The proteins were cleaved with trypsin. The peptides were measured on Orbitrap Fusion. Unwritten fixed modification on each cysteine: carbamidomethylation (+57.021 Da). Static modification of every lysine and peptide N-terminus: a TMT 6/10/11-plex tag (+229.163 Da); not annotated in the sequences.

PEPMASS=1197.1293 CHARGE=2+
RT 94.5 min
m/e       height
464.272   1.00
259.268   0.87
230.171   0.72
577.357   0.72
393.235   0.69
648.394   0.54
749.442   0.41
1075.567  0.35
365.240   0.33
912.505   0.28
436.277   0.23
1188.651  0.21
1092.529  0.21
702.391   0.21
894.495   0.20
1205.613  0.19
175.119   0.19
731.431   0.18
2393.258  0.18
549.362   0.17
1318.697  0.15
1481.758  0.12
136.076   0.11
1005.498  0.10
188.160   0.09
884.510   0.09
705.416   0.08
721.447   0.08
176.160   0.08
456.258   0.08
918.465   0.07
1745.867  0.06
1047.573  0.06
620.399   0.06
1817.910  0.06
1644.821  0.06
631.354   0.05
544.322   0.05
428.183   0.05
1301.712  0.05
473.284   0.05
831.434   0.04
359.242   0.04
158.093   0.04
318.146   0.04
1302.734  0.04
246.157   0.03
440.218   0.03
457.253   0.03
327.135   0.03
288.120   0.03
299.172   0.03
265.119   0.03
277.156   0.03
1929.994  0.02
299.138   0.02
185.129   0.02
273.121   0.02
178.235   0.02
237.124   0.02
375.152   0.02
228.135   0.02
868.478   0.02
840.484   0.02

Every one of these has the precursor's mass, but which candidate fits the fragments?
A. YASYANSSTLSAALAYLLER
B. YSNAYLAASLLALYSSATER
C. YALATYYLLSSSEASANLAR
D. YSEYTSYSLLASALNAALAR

Answer: C, YALATYYLLSSSEASANLAR. Number of matched b and y ions: 4 for A, 2 for B, 25 for C and 4 for D.

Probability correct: 99%
Marked peaks: 136.076 (Imm-Y), 158.093 (y1-NH3), 175.119 (y1), 185.129 (int AL), 228.135 (int NL), 230.171 (tag ion), 237.124 (int TY-CO), 246.157 (y2), 265.119 (int TY), 273.121 (int SAN), 277.156 (int YL), 288.120 (int SEA), 299.138 (int YY-CO), 299.172 (int ANL), 327.135 (int YY), 359.242 (y3), 365.240 (a1), 375.152 (int SSEA), 393.235 (b1), 428.183 (int TYY), 436.277 (a2), 440.218 (int YYL), 456.258 (y4-NH3), 464.272 (b2), 473.284 (y4), 544.322 (y5), 549.362 (a3), 577.357 (b3), 620.399 (a4), 631.354 (y6), 648.394 (b4), 702.391 (y7), 721.447 (a5), 731.431 (b5-H2O), 749.442 (b5), 831.434 (y8), 884.510 (a6), 894.495 (b6-H2O), 912.505 (b6), 918.465 (y9), 1005.498 (y10), 1047.573 (a7), 1075.567 (b7), 1092.529 (y11), 1188.651 (b8), 1205.613 (y12), 1318.697 (y13), 1481.758 (y14), 1644.821 (y15), 1745.867 (y16), 1929.994 (y18), 2393.258 (precursor)